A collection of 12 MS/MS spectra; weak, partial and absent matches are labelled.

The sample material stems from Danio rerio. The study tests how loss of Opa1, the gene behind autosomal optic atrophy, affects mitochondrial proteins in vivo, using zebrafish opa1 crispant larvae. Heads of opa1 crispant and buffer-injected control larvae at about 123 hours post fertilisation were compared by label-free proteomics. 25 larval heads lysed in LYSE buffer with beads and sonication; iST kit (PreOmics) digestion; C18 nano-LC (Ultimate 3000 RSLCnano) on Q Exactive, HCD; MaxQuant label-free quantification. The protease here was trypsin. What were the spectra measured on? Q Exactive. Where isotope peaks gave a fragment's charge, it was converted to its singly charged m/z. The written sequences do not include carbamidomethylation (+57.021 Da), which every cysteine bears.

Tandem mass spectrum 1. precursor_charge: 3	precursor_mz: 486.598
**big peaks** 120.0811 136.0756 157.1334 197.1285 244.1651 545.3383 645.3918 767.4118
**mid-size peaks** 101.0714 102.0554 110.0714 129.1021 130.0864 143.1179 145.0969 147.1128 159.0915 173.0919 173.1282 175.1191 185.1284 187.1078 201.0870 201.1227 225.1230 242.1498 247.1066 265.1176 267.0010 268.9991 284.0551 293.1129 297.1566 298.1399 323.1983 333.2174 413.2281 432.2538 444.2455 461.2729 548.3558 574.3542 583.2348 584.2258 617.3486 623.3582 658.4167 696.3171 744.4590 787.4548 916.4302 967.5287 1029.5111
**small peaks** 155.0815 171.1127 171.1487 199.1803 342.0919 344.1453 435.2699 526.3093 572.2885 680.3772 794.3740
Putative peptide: EYVVSLSGPLTHR, probability 99%
Assigned peaks: 102.06 is a_1, 110.07 is H immonium, 136.08 is Y immonium, 175.12 is y_1, 265.12 is a_2, 293.11 is b_2, 413.23 is y_3, 526.31 is y_4, 623.36 is y_5, 680.38 is y_6, 767.41 is y_7, 967.53 is y_9

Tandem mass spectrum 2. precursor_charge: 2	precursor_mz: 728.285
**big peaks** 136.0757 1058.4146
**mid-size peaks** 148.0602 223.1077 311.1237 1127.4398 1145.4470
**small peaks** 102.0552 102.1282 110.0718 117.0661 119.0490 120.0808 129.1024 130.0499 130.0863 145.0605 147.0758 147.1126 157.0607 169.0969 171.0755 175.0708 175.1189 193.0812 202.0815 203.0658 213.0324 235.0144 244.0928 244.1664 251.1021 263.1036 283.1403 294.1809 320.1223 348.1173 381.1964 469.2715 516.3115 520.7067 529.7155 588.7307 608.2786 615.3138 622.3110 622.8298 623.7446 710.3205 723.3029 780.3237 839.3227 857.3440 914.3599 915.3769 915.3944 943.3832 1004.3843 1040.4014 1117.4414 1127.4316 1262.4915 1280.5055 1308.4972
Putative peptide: SGGSYRDGYDSYE, probability 99%
Assigned peaks: 102.06 is E immonium, 117.07 is a_2, 130.05 is y_1-H2O, 136.08 is Y immonium, 145.06 is b_2, 148.06 is y_1, 175.07 is int(DS-CO), 202.08 is b_3, 203.07 is int(DS), 223.11 is int(SY-CO), 251.10 is int(SY), 311.12 is y_2, 520.71 is b_10-H2O²⁺, 529.72 is b_10²⁺, 608.28 is b_6, 723.30 is b_7, 780.32 is b_8, 915.39 is a_9, 943.38 is b_9, 1004.38 is y_8, 1040.40 is b_10-H2O, 1058.41 is b_10, 1127.44 is b_11-H2O, 1145.45 is b_11, 1308.50 is b_12

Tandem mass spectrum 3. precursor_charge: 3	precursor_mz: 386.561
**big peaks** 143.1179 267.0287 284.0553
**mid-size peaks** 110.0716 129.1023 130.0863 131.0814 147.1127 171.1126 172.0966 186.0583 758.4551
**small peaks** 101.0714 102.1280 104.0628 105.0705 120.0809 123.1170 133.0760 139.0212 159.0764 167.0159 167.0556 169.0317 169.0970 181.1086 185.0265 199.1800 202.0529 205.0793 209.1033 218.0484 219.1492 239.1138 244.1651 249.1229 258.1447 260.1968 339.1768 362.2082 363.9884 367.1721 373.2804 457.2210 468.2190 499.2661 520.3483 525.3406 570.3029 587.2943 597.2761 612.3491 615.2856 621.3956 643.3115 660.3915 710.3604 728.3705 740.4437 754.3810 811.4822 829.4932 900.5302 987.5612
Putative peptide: AVSAAHTFLLK, probability 99%
Assigned peaks: 110.07 is H immonium, 120.08 is F immonium, 129.10 is y_1-H2O, 130.09 is y_1-NH3, 143.12 is a_2, 147.11 is y_1, 171.11 is b_2, 258.14 is b_3, 260.20 is y_2, 362.21 is int(TFL), 367.17 is int(SAAH), 373.28 is y_3, 457.22 is int(AHTF), 499.27 is int(HTFL), 520.35 is y_4, 621.40 is y_5, 740.44 is y_6-H2O, 758.46 is y_6, 811.48 is y_7-H2O, 829.49 is y_7, 900.53 is y_8, 987.56 is y_9

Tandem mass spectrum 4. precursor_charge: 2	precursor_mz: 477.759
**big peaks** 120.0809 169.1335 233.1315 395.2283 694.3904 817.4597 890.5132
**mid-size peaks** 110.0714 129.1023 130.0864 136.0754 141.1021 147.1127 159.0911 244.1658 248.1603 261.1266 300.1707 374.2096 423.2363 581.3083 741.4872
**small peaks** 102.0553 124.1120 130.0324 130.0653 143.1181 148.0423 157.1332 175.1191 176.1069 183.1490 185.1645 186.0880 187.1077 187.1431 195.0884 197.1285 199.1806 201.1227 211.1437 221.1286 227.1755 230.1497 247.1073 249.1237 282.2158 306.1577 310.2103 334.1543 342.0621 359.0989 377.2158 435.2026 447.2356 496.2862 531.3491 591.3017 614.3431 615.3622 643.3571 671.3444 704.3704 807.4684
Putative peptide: M[+15.9949]IIWFTK, probability 99%
Assigned peaks: 120.08 is F immonium, 129.10 is y_1-H2O, 130.09 is y_1-NH3, 147.11 is y_1, 159.09 is W immonium, 197.13 is b_2-CH4SO, 199.18 is int(II-CO), 221.13 is int(FT-CO), 227.18 is int(II), 230.15 is y_2-H2O, 233.13 is a_2, 248.16 is y_2, 249.12 is int(FT), 261.13 is b_2, 300.17 is int(IW), 306.16 is int(WF-CO), 310.21 is b_3-CH4SO, 334.15 is int(WF), 374.21 is b_3, 377.22 is y_3-H2O, 395.23 is y_3, 435.20 is int(WFT), 447.24 is int(IWF), 581.31 is y_4, 643.36 is b_5-CH4SO, 694.39 is y_5, 807.47 is y_6

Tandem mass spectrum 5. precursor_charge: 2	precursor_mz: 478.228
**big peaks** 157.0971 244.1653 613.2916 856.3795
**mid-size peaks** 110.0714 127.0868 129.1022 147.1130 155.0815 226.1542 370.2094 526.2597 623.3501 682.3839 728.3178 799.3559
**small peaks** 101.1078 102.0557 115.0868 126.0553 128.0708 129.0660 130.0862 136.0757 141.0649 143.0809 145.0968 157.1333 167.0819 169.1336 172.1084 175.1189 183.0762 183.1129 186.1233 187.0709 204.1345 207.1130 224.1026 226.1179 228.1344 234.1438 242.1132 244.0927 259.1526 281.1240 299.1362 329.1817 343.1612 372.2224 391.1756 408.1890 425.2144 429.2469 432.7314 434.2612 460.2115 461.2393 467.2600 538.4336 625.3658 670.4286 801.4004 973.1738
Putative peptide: VGADSTSYR, probability 99%
Assigned peaks: 129.07 is int(GA), 129.10 is a_2, 136.08 is Y immonium, 157.10 is b_2, 175.12 is y_1, 187.07 is int(AD), 228.13 is b_3, 244.09 is int(GAD), 343.16 is b_4, 391.18 is y_7-H2O²⁺, 408.19 is y_3-NH3, 425.21 is y_3, 526.26 is y_4, 613.29 is y_5, 728.32 is y_6, 799.36 is y_7, 856.38 is y_8

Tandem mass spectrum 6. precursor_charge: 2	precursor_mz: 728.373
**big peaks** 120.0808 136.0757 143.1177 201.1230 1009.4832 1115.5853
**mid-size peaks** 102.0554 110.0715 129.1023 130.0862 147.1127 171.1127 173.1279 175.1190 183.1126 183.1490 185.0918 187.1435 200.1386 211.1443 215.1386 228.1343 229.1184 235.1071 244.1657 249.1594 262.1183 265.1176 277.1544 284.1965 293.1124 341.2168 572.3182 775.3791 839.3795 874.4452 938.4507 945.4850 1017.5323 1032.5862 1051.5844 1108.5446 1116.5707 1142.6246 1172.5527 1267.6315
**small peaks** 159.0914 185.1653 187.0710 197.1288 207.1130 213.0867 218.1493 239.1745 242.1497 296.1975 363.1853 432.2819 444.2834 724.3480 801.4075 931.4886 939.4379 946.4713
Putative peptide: GILYAVDM[+15.9949]LTSEK, probability 99%
Assigned peaks: 102.06 is E immonium, 129.10 is y_1-H2O, 130.09 is y_1-NH3, 136.08 is Y immonium, 143.12 is a_2, 147.11 is y_1, 171.11 is b_2, 284.20 is b_3, 363.19 is y_3, 724.35 is y_6, 775.38 is y_7-CH4SO, 839.38 is y_7, 874.45 is y_8-CH4SO, 938.45 is y_8, 945.49 is y_9-CH4SO, 1009.48 is y_9, 1108.54 is y_10-CH4SO, 1172.55 is y_10, 1267.63 is y_11-H2O

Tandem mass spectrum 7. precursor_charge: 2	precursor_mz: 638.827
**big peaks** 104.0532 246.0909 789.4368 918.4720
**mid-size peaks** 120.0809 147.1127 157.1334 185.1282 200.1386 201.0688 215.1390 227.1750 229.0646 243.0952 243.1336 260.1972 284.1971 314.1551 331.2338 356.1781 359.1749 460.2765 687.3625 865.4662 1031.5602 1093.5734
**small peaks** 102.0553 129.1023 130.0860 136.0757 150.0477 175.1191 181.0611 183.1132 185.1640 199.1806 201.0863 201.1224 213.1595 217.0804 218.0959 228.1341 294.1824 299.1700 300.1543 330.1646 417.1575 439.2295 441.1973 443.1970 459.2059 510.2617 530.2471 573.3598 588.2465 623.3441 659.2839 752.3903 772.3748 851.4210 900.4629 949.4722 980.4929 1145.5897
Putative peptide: MNLESEIEALK, probability 99%
Assigned peaks: 102.06 is E immonium, 104.05 is M immonium, 129.10 is y_1-H2O, 130.09 is y_1-NH3, 147.11 is y_1, 157.13 is int(AL-CO), 185.13 is int(AL), 200.14 is int(NL-CO), 201.09 is int(EA), 215.14 is int(LE-CO), 217.08 is int(ES), 218.10 is a_2, 228.13 is int(NL), 229.06 is b_2-NH3, 243.13 is int(LE), 246.09 is b_2, 260.20 is y_2, 330.16 is int(LES), 331.23 is y_3, 359.17 is b_3, 459.21 is int(LESE), 460.28 is y_4, 573.36 is y_5, 789.44 is y_7, 900.46 is y_8-H2O, 918.47 is y_8, 1031.56 is y_9

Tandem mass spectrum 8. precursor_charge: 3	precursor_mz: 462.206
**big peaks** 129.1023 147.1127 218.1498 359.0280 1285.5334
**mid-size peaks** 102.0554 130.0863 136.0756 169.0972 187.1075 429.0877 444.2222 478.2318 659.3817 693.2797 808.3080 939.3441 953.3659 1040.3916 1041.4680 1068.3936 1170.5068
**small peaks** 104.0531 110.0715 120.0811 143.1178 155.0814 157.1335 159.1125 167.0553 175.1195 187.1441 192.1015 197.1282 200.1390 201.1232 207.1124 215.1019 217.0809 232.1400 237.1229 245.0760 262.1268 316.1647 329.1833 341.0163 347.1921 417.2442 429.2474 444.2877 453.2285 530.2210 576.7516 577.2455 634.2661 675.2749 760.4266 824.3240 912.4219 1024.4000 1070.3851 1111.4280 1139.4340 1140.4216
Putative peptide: VDEERYDMEAK, probability 99%
Assigned peaks: 102.06 is E immonium, 104.05 is M immonium, 129.10 is y_1-H2O, 130.09 is y_1-NH3, 136.08 is Y immonium, 147.11 is y_1, 187.11 is a_2, 200.14 is y_2-H2O, 201.12 is y_2-NH3, 215.10 is b_2, 217.08 is int(DE-CO), 218.15 is y_2, 245.08 is int(DE), 329.18 is y_3-H2O, 347.19 is y_3, 478.23 is y_4, 530.22 is int(DEER), 576.75 is y_9-H2O²⁺, 577.25 is y_9-NH3²⁺, 634.27 is y_10-H2O²⁺, 912.42 is y_7, 1041.47 is y_8, 1170.51 is y_9, 1285.53 is y_10

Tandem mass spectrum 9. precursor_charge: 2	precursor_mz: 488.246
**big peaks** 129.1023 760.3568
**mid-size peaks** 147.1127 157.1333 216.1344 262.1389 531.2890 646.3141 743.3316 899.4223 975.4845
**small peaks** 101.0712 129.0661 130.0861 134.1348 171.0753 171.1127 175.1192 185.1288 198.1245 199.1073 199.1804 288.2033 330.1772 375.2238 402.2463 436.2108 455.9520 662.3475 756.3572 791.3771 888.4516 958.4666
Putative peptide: SKNDENIR, probability 50%; else SKNDENLR, probability 50%
I/L variants: identical fragment masses.
Assigned peaks, assuming the first: 175.12 is y_1, 198.12 is b_2-H2O, 199.11 is b_2-NH3, 216.13 is b_2, 288.20 is y_2, 330.18 is b_3, 402.25 is y_3, 531.29 is y_4, 646.31 is y_5, 743.33 is y_6-NH3, 760.36 is y_6, 888.45 is y_7, 975.48 is prec

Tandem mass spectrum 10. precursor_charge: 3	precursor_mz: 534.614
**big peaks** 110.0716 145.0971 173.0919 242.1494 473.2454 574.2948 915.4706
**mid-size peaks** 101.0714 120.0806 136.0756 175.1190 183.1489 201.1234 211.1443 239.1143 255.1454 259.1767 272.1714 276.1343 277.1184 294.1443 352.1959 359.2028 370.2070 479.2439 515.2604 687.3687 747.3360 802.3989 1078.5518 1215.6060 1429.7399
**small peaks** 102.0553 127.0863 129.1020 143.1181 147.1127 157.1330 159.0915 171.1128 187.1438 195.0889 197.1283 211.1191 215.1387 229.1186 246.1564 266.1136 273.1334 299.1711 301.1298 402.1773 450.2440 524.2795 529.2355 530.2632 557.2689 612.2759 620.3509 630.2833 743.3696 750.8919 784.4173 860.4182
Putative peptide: TALTHYLDITNSPR, probability 99%
Assigned peaks: 110.07 is H immonium, 136.08 is Y immonium, 145.10 is a_2, 173.09 is b_2, 175.12 is y_1, 187.14 is int(LT-CO), 197.13 is int(LT-H2O), 201.12 is int(LD-CO), 211.12 is int(TH-CO), 215.14 is int(LT), 229.12 is int(LD), 239.11 is int(TH), 255.15 is y_2-NH3, 272.17 is y_2, 273.13 is int(HY-CO), 301.13 is int(HY), 352.20 is int(LTH), 359.20 is y_3, 402.18 is int(THY), 473.25 is y_4, 515.26 is int(LTHY), 524.28 is b_5, 529.24 is int(HYLD), 557.27 is y_5-NH3, 574.29 is y_5, 687.37 is y_6, 750.89 is y_13²⁺, 802.40 is y_7, 1078.55 is y_9, 1215.61 is y_10, 1429.74 is y_12

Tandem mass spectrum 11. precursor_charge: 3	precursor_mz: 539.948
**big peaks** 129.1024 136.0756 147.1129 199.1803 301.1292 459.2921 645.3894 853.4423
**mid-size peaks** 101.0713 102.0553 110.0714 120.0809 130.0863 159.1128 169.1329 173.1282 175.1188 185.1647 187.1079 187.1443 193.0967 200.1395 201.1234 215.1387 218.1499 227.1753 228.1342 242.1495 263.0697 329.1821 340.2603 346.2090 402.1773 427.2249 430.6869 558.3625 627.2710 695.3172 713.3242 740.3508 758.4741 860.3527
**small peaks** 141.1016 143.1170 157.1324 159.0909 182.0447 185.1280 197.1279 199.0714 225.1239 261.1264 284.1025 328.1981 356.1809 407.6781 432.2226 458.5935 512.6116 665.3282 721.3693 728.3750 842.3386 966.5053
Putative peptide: YHTPVDM[+15.9949]LSVLQAK, probability 99%
Assigned peaks: 101.07 is Q immonium, 110.07 is H immonium, 129.10 is y_1-H2O, 130.09 is y_1-NH3, 136.08 is Y immonium, 147.11 is y_1, 159.11 is int(SV-CO), 169.13 is int(PV-CO), 187.11 is int(SV), 197.13 is int(PV), 200.14 is y_2-H2O, 201.12 is y_2-NH3, 218.15 is y_2, 242.15 is int(LQ), 261.13 is int(M[+15.9949]L), 263.07 is int(DM[+15.9949]), 301.13 is b_2, 328.20 is y_3-H2O, 329.18 is y_3-NH3, 346.21 is y_3, 402.18 is b_3, 430.69 is b_7²⁺, 459.29 is y_4, 558.36 is y_5, 645.39 is y_6, 695.32 is b_6-H2O, 713.32 is b_6, 758.47 is y_7, 860.35 is b_7

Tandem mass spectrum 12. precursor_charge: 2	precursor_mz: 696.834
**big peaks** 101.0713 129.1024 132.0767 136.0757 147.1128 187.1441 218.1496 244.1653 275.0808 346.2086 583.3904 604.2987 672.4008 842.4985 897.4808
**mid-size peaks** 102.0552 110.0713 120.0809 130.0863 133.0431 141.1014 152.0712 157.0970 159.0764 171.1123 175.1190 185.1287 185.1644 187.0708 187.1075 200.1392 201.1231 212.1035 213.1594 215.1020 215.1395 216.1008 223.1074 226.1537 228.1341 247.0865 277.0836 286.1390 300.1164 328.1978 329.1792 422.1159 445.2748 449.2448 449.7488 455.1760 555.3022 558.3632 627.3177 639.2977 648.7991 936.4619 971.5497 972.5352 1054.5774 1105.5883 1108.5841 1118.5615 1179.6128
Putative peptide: NCM[+15.9949]EGINLVQAK, probability 99%
Assigned peaks: 101.07 is Q immonium, 102.06 is E immonium, 129.10 is y_1-H2O, 130.09 is y_1-NH3, 133.04 is C(cam) immonium, 147.11 is y_1, 200.14 is y_2-H2O, 201.12 is y_2-NH3, 218.15 is y_2, 247.09 is a_2, 275.08 is b_2, 328.20 is y_3-H2O, 329.18 is y_3-NH3, 346.21 is y_3, 422.12 is b_3, 445.27 is y_4, 558.36 is y_5, 672.40 is y_6, 971.55 is y_9